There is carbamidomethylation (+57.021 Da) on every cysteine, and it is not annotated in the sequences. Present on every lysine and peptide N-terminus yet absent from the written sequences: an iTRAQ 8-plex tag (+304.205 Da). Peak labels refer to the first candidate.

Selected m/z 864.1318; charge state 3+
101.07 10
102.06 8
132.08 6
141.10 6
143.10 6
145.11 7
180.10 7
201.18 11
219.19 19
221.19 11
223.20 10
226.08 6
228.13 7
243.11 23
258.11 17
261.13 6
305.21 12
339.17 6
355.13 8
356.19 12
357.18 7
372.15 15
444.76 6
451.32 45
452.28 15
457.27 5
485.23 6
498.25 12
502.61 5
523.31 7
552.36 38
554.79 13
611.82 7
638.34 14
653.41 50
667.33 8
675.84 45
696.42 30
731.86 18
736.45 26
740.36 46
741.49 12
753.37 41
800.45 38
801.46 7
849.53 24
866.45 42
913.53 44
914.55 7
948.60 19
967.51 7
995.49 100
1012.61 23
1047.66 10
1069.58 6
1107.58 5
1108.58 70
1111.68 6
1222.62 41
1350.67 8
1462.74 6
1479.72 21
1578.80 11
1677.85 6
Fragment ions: 101.07 is immonium Q; 102.06 is immonium E; 228.13 is LN internal; 243.11 is NQ internal; 258.11 is QE internal; 261.13 is LM[Oxidation] internal; 339.17 is ELN-H2O internal; 356.19 is LNQ internal; 357.18 is ELN internal; 372.15 is NQE internal; 451.32 is y1+; 452.28 is b1+; 457.27 is y5++; 485.23 is ELNQ internal; 523.31 is b2+; 552.36 is y2+; 638.34 is b3+; 653.41 is y3+; 736.45 is y4-CH4SO+; 753.37 is b4+; 800.45 is y4+; 849.53 is y5-CH4SO+; 866.45 is b5+; 913.53 is y5+; 948.60 is y6-CH4SO+; 995.49 is b6+; 1012.61 is y6+; 1047.66 is y7-CH4SO+; 1108.58 is b7+; 1111.68 is y7+; 1222.62 is b8+; 1350.67 is b9+; 1479.72 is b10+; 1578.80 is b11+; 1677.85 is b12+
Assignment: FADDIELNQEVVLM[Oxidation]TTK [99%]
Calculated mass: 2589.3821 Da; Mass error: -3.3 ppm; Backbone bonds with an ion: 16 of 16; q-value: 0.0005; Taxon: Phaeodactylum tricornutum

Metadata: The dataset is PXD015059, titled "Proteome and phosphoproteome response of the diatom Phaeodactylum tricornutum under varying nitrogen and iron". This one is from Phaeodactylum tricornutum. Sample details: material: cells. Protease for the digest: trypsin. Measured on LTQ Orbitrap Velos.